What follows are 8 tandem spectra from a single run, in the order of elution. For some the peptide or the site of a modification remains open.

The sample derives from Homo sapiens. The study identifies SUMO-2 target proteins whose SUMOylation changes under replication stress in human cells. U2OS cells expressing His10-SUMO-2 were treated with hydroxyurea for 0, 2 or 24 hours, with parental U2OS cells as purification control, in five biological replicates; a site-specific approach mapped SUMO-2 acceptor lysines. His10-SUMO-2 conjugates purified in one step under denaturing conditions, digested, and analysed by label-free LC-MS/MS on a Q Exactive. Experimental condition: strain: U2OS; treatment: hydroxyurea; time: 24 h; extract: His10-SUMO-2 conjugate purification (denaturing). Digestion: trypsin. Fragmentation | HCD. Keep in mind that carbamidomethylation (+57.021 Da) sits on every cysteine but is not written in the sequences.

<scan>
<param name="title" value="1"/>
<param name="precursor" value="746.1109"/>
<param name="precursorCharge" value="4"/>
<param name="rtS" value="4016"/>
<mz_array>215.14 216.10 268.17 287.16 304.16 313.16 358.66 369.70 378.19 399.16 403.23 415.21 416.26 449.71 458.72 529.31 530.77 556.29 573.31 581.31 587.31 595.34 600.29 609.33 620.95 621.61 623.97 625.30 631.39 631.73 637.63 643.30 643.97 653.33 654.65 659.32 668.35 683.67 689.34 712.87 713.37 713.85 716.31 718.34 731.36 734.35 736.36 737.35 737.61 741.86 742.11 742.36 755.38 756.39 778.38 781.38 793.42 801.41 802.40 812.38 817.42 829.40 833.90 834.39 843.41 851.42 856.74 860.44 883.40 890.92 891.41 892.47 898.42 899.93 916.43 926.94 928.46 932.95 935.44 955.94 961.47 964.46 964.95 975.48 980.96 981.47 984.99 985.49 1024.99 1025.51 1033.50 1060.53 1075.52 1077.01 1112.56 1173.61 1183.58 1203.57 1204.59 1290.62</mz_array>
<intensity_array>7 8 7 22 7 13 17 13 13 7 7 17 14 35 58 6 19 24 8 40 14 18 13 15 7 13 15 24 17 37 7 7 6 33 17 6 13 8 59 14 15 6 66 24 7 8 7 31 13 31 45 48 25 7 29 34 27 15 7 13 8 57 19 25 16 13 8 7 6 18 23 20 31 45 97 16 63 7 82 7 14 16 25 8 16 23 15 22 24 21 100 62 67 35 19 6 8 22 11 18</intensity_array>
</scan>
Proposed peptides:
1. (carb)-RLNECISPVANEMNHLPAHSHDLQR | 99%
Calculated mass: 2980.4144 Da; Backbone bonds with an ion: 14 of 24; Stretches of unproven order: R1-E4, N11-E12, N14-H15, P17-H19, H21-D22, L23-R25
Fragment matches: 416.26 y3+ +LQR, 668.35 y5+ +HD, 755.38 y6+ +S, 378.19 y6++, 1060.53 y9+ +PAH, 530.77 y9++, 1173.61 y10+ +L, 587.31 y10++, 712.87 y12++ +NH, 778.38 y13++ +M, 899.93 y15++ +NE, 600.29 y15+++, 935.44 y16++ +A, 623.97 y16+++, 984.99 y17++ +V, 1033.50 y18++ +P, 689.34 y18+++, 1077.01 y19++ +S, 718.34 y19+++, 556.29 b4+, 716.31 b5+ +C, 358.66 b5++, 829.40 b6+ +I, 415.21 b6++, 916.43 b7+ +S, 458.72 b7++, 1112.56 b9+ +PV, 1183.58 b10+ +A, 713.85 b12++ +NE, 961.47 b16++, 833.90 y14-H2O++, 834.39 y14-NH3++, 890.92 y15-H2O++, 891.41 y15-NH3++, 926.94 y16-NH3++, 1024.99 y18-NH3++, 1204.59 y21-H2O++, 812.38 b6-NH3+, 898.42 b7-H2O+, 449.71 b7-H2O++, 801.41 a6+, 741.86 parent-NH3++++, 268.17 internal PVA, 713.37 y12++ isotope, 742.11 parent-NH3++++ isotope, 742.36 parent-NH3++++ 2nd isotope, 985.49 y17++ isotope

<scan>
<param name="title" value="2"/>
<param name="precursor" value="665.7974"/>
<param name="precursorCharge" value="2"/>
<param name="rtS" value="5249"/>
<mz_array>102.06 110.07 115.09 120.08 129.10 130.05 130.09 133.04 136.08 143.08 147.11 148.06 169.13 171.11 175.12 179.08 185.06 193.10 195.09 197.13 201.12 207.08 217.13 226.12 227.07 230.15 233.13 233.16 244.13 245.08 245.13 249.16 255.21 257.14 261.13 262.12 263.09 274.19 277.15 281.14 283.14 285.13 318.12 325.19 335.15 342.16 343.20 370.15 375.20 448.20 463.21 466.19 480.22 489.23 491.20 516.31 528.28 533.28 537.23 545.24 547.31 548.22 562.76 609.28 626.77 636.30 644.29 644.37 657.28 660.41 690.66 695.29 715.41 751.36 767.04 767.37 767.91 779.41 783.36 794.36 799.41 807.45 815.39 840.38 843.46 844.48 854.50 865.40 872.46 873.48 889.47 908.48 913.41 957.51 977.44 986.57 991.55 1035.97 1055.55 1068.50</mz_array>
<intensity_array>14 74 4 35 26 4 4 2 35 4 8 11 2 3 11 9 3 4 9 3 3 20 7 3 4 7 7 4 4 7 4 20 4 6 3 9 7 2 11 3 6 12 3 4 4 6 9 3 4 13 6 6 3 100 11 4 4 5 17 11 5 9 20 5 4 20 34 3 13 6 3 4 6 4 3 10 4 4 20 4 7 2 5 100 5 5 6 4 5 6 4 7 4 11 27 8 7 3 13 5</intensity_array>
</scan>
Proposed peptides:
1. (carb)-YFHGFVAMCR | 99%
Calculated mass: 1329.5747 Da; Backbone bonds with an ion: 9 of 9; Stretches of unproven order: none
Fragment matches: 175.12 y1+ +R, 335.15 y2+ +C, 466.19 y3+ +M, 537.23 y4+ +A, 636.30 y5+ +V, 783.36 y6+ +F, 840.38 y7+ +G, 977.44 y8+ +H, 489.23 y8++, 562.76 y9++ +F, 207.08 b1+ +(carb)-Y, 491.20 b3+ +FH, 548.22 b4+ +G, 695.29 b5+ +F, 794.36 b6+ +V, 865.40 b7+ +A, 318.12 y2-NH3+, 179.08 a1+, 463.21 a3+, 657.28 parent-NH3++, 171.11 internal VA, 195.09 internal HG, 257.14 internal FH-CO, 285.13 internal FH, 342.16 internal FHG, 375.20 internal GFVA, 110.07 imm(H), 120.08 imm(F), 133.04 imm(C(cam)), 136.08 imm(Y)

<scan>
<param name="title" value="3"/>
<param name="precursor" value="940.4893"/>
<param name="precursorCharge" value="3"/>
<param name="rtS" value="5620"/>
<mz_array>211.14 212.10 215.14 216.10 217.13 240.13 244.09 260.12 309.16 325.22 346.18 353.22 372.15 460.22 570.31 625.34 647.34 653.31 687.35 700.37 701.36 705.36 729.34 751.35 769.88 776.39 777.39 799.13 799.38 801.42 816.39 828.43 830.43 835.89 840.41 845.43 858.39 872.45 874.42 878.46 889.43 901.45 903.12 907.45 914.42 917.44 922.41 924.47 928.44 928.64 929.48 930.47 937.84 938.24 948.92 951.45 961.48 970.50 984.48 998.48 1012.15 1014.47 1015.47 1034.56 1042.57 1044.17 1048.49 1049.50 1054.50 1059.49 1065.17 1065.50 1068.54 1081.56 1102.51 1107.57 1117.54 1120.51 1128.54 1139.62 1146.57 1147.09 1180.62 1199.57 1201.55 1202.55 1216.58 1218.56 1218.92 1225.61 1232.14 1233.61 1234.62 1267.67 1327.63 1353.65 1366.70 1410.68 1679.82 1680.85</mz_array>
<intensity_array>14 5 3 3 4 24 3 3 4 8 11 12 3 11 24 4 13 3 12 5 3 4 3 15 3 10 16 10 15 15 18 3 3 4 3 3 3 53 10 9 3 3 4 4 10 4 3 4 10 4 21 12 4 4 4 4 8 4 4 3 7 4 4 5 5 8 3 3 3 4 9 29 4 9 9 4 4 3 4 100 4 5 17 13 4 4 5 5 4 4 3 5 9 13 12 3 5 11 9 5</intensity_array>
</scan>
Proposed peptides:
1. AAPLPGPTTAGFVGENAQPILENNIGNR as its M+1 isotope | 90%
Calculated mass: 2817.4410 Da; Backbone bonds with an ion: 12 of 27; Stretches of unproven order: A1-P3, P5-F12, G14-E15, N16-A17, N23-I25, G26-R28
Fragment matches: 346.18 y3+ +GNR, 687.35 y6+ +NNI, 816.39 y7+ +E, 929.48 y8+ +L, 1042.57 y9+ +I, 1139.62 y10+ +P, 570.31 y10++, 1267.67 y11+ +Q, 1233.61 y24++, 240.13 b3+ +AAP, 353.22 b4+ +L, 1081.56 b12+, 1180.62 b13+ +V, 1366.70 b15+ +GE, 1679.82 b18+ +NAQ, 799.38 y7-NH3+, 625.34 y11-H2O++, 998.48 y19-NH3++, 325.22 a4+, 372.15 internal GENA

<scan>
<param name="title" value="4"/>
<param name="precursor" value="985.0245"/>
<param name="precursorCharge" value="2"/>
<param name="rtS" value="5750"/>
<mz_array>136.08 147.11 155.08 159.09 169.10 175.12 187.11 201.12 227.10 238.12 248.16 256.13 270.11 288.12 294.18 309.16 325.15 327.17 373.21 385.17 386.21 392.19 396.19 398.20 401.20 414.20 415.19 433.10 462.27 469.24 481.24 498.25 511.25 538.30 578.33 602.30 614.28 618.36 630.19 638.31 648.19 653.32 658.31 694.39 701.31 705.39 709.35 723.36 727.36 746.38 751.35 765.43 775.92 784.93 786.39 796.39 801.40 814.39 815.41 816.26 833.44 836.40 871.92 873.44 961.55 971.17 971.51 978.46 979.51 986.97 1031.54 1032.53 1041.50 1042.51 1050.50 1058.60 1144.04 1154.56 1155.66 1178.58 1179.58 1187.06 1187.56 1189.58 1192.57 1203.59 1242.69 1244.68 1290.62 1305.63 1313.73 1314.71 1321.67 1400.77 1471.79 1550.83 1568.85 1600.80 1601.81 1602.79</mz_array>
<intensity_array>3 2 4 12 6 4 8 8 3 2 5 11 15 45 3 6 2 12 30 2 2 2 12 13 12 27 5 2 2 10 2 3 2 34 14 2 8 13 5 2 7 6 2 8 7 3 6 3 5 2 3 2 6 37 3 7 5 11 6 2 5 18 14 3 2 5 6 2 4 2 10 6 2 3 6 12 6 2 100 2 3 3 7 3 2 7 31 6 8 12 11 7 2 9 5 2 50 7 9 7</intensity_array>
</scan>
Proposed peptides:
1. ATDIPASASPPPVAGVPFFK | 99%
Calculated mass: 1968.0357 Da; Backbone bonds with an ion: 14 of 19; Stretches of unproven order: A1-D3, P12-V13, G15-V16, P17-F18
Fragment matches: 147.11 y1+ +K, 294.18 y2+ +F, 538.30 y4+ +PF, 694.39 y6+ +GV, 765.43 y7+ +A, 961.55 y9+ +PV, 1058.60 y10+ +P, 1155.66 y11+ +P, 578.33 y11++, 1242.69 y12+ +S, 1313.73 y13+ +A, 1400.77 y14+ +S, 1471.79 y15+ +A, 1568.85 y16+ +P, 784.93 y16++, 288.12 b3+ +ATD, 401.20 b4+ +I, 498.25 b5+ +P, 727.36 b8+ +ASA, 814.39 b9+ +S, 1550.83 y16-H2O+, 775.92 y16-H2O++, 155.08 b2-H2O+, 270.11 b3-H2O+, 638.31 b7-H2O+, 709.35 b8-H2O+, 796.39 b9-H2O+, 373.21 a4+, 786.39 a9+, 169.10 internal PA, 238.12 internal PAS-H2O, 256.13 internal PAS, 327.17 internal PASA, 392.19 internal PFF, 414.20 internal PASAS, 462.27 internal PPPVA, 511.25 internal PASASP

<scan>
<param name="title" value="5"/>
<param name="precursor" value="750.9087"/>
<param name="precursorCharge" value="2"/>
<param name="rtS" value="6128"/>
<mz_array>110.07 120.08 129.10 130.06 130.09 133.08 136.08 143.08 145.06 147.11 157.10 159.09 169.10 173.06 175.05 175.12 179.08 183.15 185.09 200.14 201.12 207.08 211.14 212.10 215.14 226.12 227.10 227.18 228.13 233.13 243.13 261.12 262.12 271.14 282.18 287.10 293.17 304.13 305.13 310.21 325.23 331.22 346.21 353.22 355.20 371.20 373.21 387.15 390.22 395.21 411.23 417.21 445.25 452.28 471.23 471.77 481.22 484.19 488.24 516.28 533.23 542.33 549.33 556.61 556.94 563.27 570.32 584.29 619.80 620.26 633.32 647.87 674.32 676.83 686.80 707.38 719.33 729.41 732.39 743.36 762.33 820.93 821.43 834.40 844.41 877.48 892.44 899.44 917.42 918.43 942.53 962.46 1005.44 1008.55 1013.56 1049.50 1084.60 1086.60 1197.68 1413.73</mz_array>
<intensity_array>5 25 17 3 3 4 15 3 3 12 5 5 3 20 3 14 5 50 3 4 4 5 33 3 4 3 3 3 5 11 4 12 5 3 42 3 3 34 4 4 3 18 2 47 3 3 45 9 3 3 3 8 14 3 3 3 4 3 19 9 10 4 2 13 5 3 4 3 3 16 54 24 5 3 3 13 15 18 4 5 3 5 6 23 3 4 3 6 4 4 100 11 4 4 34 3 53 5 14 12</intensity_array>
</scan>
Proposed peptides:
1. (carb)-YPIAAPLVPYPEK | 99%
Calculated mass: 1499.8024 Da; Backbone bonds with an ion: 9 of 12; Stretches of unproven order: P6-L7, P9-Y10, P11-E12
Fragment matches: 147.11 y1+ +K, 373.21 y3+ +PE, 633.32 y5+ +PY, 732.39 y6+ +V, 942.53 y8+ +PL, 471.77 y8++, 1013.56 y9+ +A, 1084.60 y10+ +A, 1197.68 y11+ +I, 647.87 y12++ +P, 207.08 b1+ +(carb)-Y, 304.13 b2+ +P, 417.21 b3+ +I, 488.24 b4+ +A, 129.10 y1-H2O+, 130.09 y1-NH3+, 355.20 y3-H2O+, 179.08 a1+, 282.18 internal PIA, 310.21 internal PLV, 353.22 internal PIAA, 570.32 internal PLVPY, 136.08 imm(Y)

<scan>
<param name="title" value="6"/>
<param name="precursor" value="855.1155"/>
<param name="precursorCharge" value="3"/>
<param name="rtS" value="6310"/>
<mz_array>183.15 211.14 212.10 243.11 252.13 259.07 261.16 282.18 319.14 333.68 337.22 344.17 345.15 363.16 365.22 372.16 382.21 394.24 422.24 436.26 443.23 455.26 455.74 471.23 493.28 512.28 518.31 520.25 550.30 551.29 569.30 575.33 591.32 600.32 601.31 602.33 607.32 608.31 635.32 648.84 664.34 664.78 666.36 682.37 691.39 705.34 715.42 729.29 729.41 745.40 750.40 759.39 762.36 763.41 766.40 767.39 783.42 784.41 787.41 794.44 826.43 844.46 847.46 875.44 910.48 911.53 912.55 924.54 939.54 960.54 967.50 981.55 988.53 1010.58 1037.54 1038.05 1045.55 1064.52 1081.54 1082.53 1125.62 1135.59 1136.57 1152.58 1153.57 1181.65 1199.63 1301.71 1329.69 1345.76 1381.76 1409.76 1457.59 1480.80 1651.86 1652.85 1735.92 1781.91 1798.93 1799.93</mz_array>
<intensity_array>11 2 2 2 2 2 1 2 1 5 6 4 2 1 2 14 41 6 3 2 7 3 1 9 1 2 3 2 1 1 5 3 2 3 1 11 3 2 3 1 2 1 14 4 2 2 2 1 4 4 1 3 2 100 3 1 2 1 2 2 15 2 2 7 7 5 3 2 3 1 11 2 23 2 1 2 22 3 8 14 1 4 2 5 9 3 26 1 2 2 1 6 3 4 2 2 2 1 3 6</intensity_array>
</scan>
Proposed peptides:
1. QMLVPHGLLGPGPIAN(deam)GFPPGGPGGPK | 65%
2. Q(deam)MLVPHGLLGPGPIANGFPPGGPGGPK | 20%
Fragment matches for the leading candidate: 455.26 y5+, 512.28 y6+ +G, 666.36 y8+ +PG, 333.68 y8++, 763.41 y9+ +P, 382.21 y9++, 910.48 y10+ +F, 455.74 y10++, 967.50 y11+ +G, 1082.53 y12+ +N(deam), 1153.57 y13+ +A, 759.39 y17++, 1038.05 y23-NH3++, 1125.62 b11-H2O+, 212.10 internal GPG, 252.13 internal PGP, 282.18 internal PIA, 365.22 internal PGPI, 436.26 internal PGPIA, 518.31 internal PHGLL, 551.29 internal PGPIAN(deam), 575.33 internal PHGLLG

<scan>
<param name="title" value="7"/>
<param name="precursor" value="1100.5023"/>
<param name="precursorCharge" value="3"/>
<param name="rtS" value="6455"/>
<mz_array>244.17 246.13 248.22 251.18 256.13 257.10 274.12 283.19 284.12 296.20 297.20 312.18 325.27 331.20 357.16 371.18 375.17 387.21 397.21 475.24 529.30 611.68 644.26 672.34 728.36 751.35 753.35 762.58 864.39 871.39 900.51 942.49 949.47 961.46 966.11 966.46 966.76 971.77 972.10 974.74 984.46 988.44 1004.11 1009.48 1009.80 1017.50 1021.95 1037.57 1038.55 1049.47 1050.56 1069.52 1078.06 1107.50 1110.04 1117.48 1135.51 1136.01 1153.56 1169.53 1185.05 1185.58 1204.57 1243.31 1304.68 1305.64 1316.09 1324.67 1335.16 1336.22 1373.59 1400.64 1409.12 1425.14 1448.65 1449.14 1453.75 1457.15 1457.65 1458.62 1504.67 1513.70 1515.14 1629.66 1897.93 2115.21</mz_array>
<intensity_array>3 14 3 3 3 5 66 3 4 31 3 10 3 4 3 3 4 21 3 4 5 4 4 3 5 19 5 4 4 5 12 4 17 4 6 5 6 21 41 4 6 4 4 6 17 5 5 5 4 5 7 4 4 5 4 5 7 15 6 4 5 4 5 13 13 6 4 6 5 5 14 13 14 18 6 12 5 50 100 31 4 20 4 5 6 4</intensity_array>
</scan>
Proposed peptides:
1. ICLPADCTVGGITVTLDNNSM(ox)WNEFYHR | 90%
Calculated mass: 3298.4846 Da; Backbone bonds with an ion: 8 of 27; Stretches of unproven order: I1-C2, P4-T8, G10-I12, T13-N23, E24-F25, H27-R28
Fragment matches: 312.18 y2+ +HR, 475.24 y3+ +Y, 751.35 y5+ +EF, 1021.95 y16++, 1135.51 y19++ +GGI, 1185.05 y20++ +V, 1457.15 y25++, 971.77 y25+++, 1513.70 y26++ +L, 274.12 b2+ +IC, 387.21 b3+ +L, 1425.14 y25-CH4SO++, 1448.65 y25-NH3++, 1504.67 y26-H2O++, 246.13 a2+, 284.12 internal PAD, 397.21 internal LPAD, 972.10 y25+++ isotope, 1136.01 y19++ isotope, 1457.65 y25++ isotope

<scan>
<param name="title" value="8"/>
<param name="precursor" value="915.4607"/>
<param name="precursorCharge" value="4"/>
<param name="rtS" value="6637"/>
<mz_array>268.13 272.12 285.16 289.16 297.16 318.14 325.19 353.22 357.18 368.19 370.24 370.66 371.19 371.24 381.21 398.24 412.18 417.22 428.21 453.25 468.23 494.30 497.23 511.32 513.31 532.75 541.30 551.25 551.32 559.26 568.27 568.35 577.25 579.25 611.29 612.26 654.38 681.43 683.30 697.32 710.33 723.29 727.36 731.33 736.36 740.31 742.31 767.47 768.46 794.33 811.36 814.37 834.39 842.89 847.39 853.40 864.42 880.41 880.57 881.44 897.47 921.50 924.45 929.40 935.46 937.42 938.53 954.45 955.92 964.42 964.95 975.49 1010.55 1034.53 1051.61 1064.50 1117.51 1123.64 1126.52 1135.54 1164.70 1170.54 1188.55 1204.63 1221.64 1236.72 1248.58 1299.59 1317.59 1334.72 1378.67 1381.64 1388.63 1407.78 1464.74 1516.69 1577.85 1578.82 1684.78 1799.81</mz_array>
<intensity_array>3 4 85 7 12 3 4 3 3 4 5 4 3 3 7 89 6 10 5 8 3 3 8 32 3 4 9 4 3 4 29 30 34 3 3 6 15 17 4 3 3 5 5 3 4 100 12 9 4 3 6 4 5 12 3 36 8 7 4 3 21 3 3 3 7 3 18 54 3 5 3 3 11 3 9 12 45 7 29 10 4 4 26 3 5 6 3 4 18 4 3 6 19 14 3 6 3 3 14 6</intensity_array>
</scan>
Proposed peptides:
1. (carb)-QILLGIQELLNEPNIQDPAQAEAYTIYCQNR | 99%
Calculated mass: 3657.8097 Da; Backbone bonds with an ion: 22 of 30; Stretches of unproven order: Q1-I2, Q7-E8, N11-E12, P13-Q16, P18-A19, N30-R31
Fragment matches: 289.16 y2+ +NR, 417.22 y3+ +Q, 577.25 y4+ +C, 740.31 y5+ +Y, 370.66 y5++, 853.40 y6+ +I, 954.45 y7+ +T, 1117.51 y8+ +Y, 559.26 y8++, 1188.55 y9+ +A, 1317.59 y10+ +E, 1388.63 y11+ +A, 1516.69 y12+ +Q, 1684.78 y14+ +PA, 842.89 y14++, 1799.81 y15+ +D, 1126.52 y19++, 285.16 b2+ +(carb)-QI, 398.24 b3+ +L, 511.32 b4+ +L, 568.35 b5+ +G, 681.43 b6+ +I, 938.53 b8+ +QE, 1051.61 b9+ +L, 1164.70 b10+ +L, 1407.78 b12+ +NE, 723.29 y5-NH3+, 937.42 y7-NH3+, 1170.54 y9-H2O+, 834.39 y14-NH3++, 955.92 y16-NH3++, 268.13 b2-NH3+, 381.21 b3-NH3+, 494.30 b4-NH3+, 551.32 b5-NH3+, 921.50 b8-NH3+, 370.24 a3+, 272.12 internal AEA, 297.16 internal PAQ, 325.19 internal PNI, 357.18 internal LNE, 368.19 internal PAQA, 371.19 internal IQE, 412.18 internal QDPA, 428.21 internal GIQE, 453.25 internal PNIQ, 497.23 internal PAQAE, 568.27 internal PNIQD